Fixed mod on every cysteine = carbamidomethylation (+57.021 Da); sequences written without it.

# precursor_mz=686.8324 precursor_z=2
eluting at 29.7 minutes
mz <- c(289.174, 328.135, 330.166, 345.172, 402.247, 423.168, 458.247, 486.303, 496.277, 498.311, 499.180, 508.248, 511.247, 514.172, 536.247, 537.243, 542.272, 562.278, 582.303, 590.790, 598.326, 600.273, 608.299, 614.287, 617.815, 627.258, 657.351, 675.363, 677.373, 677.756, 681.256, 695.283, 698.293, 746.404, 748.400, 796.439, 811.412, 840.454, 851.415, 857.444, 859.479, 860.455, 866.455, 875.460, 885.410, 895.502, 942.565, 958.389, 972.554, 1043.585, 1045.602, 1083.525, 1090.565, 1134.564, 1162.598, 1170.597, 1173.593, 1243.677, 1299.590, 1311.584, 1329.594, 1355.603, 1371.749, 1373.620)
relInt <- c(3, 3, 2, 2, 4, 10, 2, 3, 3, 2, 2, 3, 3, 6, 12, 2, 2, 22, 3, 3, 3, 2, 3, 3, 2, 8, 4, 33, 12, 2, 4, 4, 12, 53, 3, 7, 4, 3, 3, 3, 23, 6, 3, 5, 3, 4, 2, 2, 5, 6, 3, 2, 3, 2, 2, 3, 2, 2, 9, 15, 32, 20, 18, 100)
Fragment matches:
402.247  y3 +INR
562.278  y4 +C
675.363  y5 +L
746.404  y6 +A
859.479  y7 +L
514.172  b4
627.258  b5 +L
698.293  b6 +A
458.247  int CLAL
Candidate: [-17.0265]-QQNCLALCINR (0.99)
Mass error: +8.4 ppm | Matched intensity: 31% | Bonds covered: 5 of 10 | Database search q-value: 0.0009 | Measured neutral mass: 1371.650 Da | Residues the ladder does not order: Q1-C4, I9-R11

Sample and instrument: The material is from Phytophthora nicotianae. Protein cleavage by trypsin. The instrument in this experiment was timsTOF Pro.